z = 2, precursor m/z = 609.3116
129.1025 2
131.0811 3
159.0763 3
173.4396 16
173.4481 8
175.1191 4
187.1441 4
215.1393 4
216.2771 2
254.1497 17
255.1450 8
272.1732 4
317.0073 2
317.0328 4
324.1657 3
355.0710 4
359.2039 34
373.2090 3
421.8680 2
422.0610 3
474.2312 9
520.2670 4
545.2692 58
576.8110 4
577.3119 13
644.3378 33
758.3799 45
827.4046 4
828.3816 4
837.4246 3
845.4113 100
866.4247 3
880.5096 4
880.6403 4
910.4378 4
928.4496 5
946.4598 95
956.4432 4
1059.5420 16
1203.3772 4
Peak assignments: y1 (175.12), y2 (272.17), y3 (359.20), y4 (474.23), y5 (545.27), y6 (644.34), y7 (758.38), y8 (845.41), y10 (1059.54), b2 (159.08), b4 (373.21), y2-NH3 (255.15), y8-H2O (827.40), y8-NH3 (828.38), b3-H2O (254.15), a2 (131.08), internal TL-CO (187.14), internal TL (215.14)
Suggested sequence: GTLTSNVADSPR
Estimated confidence: firm, 99%
Elemental formula: C49H84N16O20 | Theoretical neutral mass: 1216.6048 Da | Mass error: +3.2 ppm | Matched intensity: 65% | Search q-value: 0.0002 | Protein: Translocating chain-associated membrane protein 1 (TRAM1, Q15629) | Position in protein: 356-367 | Organism: Homo sapiens | Residues whose order the peaks leave open: G1-T2, L3-T4

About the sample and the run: Material from Homo sapiens was analysed. No protease was used to prepare these peptides. The peptides were measured on Orbitrap Fusion.